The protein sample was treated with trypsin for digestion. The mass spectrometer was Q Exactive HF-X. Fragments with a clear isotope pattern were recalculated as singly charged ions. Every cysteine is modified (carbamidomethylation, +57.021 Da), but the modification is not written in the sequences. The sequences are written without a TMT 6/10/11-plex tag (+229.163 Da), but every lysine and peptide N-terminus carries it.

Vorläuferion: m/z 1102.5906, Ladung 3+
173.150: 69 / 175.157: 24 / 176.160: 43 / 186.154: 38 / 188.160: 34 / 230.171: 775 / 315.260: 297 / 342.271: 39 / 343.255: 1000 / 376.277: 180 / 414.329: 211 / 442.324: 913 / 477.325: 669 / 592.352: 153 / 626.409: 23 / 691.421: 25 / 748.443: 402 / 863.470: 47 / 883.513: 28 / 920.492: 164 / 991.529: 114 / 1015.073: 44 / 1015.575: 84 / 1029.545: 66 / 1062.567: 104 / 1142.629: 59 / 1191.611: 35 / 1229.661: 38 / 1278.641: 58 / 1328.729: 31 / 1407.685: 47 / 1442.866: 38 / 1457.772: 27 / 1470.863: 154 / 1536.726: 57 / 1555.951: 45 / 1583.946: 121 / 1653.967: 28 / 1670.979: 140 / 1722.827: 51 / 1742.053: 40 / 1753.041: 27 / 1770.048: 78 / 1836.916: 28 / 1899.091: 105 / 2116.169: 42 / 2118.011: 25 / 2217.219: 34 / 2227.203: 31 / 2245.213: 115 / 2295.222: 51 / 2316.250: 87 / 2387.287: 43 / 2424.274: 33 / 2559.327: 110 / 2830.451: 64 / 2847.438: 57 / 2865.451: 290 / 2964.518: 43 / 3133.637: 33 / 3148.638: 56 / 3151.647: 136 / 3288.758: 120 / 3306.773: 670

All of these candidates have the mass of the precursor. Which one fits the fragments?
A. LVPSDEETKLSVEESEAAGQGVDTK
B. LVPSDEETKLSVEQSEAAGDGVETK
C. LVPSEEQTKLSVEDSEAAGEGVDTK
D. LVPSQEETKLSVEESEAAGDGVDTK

D; LVPSQEETKLSVEESEAAGDGVDTK.

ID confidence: 99%
Interpreted peaks: tag ion = 230.171; a1 = 315.260; b1 = 343.255; y1 = 376.277; a2 = 414.329; b2 = 442.324; y2 = 477.325; y3 = 592.352; b4 = 626.409; y4 = 691.421; y5 = 748.443; y6 = 863.470; b6 = 883.513; y7 = 920.492; y8 = 991.529; y9 = 1062.567; y10 = 1191.611; y11 = 1278.641; y12 = 1407.685; a9 = 1442.866; b9 = 1470.863; y13 = 1536.726; a10 = 1555.951; b10 = 1583.946; b11 = 1670.979; y15 = 1722.827; a12 = 1742.053; b12 = 1770.048; b13 = 1899.091; y23-NH3 = 2847.438